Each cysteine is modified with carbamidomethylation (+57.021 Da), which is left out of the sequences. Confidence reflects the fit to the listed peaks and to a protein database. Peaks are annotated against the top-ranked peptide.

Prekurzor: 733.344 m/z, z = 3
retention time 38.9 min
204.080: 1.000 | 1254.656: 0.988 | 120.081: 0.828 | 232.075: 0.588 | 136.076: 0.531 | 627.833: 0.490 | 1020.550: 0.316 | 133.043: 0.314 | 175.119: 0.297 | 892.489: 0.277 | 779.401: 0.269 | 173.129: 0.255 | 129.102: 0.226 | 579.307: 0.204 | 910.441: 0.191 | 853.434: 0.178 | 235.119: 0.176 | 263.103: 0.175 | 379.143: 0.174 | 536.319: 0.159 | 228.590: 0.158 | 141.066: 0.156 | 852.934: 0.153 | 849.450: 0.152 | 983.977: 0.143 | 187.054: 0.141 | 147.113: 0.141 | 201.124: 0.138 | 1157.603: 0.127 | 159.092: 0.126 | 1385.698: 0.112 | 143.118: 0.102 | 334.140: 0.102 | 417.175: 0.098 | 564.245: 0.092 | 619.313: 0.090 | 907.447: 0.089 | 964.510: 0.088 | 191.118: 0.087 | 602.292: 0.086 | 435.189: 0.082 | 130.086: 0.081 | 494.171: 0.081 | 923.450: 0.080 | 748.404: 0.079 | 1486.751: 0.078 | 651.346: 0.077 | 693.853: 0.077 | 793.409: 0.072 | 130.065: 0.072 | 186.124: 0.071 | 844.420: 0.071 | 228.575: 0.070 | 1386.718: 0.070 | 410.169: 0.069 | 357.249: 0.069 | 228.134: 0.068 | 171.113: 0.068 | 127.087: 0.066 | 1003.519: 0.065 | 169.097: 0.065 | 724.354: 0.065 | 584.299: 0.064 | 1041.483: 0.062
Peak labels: 175.119 is y1 +R; 536.319 is y4 +TFL; 651.346 is y5 +D; 779.401 is y6 +Q; 892.489 is y7 +L; 1020.550 is y8 +Q; 1157.603 is y9 +H; 579.307 is y9^2; 1254.656 is y10 +P; 627.833 is y10^2; 1385.698 is y11 +M; 1486.751 is y12 +T; 852.934 is y14^2 +FA; 910.441 is y15^2 +D; 983.977 is y16^2 +F; 232.075 is b2 +CA; 379.143 is b3 +F; 494.171 is b4 +D; 1003.519 is y8-NH3; 844.420 is y14-NH3^2; 133.043 is a1; 204.080 is a2; 235.119 is internal PH; 263.103 is internal FD; 334.140 is internal AFD; 410.169 is internal FDF; 435.189 is internal DFAT; 120.081 is immonium F; 853.434 is y14^2 M+1
Assignment: CAFDFATMPHQLQDTFLR
Estimated confidence: 99%
Chemical formula: C98H144N26O28S2
Explained intensity: 66%
Bond coverage: 13 of 17
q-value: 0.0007
Protein's organism: Homo sapiens
Peptide ends: one end was not made by the enzyme
Residues whose order the peaks leave open: C1-A2, F5-A6, T15-L17

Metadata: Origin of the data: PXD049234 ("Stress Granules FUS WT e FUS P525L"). The specimen is from Homo sapiens. The study characterises the protein content of stress granules in a neural human cell model carrying wild-type FUS or the ALS-linked FUS P525L mutant. Stress granules induced by arsenite were immunoprecipitated through GFP-tagged G3BP1, with beads-only controls, in triplicate. Proteins were subjected to digestion with trypsin. Mass spectrometer Orbitrap Exploris 480, fragmentation HCD.